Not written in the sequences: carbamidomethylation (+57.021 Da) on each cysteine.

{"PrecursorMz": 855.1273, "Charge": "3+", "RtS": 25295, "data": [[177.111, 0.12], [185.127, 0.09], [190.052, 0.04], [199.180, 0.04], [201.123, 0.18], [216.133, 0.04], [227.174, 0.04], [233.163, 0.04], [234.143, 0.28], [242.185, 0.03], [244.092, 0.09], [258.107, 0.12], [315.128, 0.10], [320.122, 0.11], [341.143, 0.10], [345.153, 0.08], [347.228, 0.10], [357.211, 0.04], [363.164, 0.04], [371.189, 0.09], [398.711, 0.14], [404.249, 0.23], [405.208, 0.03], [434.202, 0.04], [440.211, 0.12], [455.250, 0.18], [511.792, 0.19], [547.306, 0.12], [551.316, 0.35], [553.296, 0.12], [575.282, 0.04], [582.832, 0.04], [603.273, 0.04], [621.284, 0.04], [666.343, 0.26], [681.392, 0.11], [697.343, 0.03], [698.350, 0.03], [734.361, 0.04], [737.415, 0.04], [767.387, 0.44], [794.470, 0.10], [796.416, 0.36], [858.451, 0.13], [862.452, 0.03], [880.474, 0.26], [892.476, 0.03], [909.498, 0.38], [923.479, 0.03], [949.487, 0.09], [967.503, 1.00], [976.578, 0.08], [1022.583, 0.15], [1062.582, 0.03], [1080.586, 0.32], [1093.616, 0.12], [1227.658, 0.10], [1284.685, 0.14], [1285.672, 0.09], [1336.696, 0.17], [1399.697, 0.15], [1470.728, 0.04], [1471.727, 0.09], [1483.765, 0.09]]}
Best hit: DLKPENVLLAADGFISLTDFGLSK, probability 99%
Formula: C117H187N27O37
Share of listed intensity explained: 86%
Cleavages seen: 18 of 23
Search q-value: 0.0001
Protein match: Ribosomal protein S6 kinase (TRIADDRAFT_60987, B3S9Q2)
Residues: 155-178
Observed mass: 2562.360 Da
Residues the ladder does not order: D1-K3, P4-N6, S23-K24
Explained peaks:
- 185.127: internal LA
- 199.180: internal LL-CO
- 201.123: a2
- 216.133: y2-H2O
- 227.174: internal LL
- 234.143: y2
- 242.185: internal LK
- 244.092: internal EN
- 258.107: internal AAD
- 315.128: internal AADG
- 320.122: internal DGF
- 341.143: internal PEN
- 347.228: y3
- 357.211: b3
- 371.189: internal LAAD
- 398.711: b7^2
- 404.249: y4
- 405.208: internal GFIS
- 440.211: internal PENV
- 455.250: b8^2
- 511.792: b9^2
- 547.306: b10^2
- 551.316: y5
- 553.296: internal PENVL
- 582.832: b11^2
- 666.343: y6
- 697.343: b6
- 767.387: y7
- 796.416: b7
- 862.452: y8-H2O
- 880.474: y8
- 892.476: b8-NH3
- 909.498: b8
- 949.487: y9-H2O
- 967.503: y9
- 1022.583: b9
- 1062.582: y10-H2O
- 1080.586: y10
- 1093.616: b10
- 1227.658: y11
- 1284.685: y12
- 1336.696: b13
- 1399.697: y13
- 1470.728: y14
- 1483.765: b14

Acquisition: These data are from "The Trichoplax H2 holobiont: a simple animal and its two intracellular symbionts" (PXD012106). Sample origin: Trichoplax sp. H2. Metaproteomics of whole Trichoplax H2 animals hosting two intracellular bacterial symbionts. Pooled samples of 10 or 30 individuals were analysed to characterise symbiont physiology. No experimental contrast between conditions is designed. Proteolytic enzyme: trypsin. MS2 spectra: HCD, acquired on Q Exactive.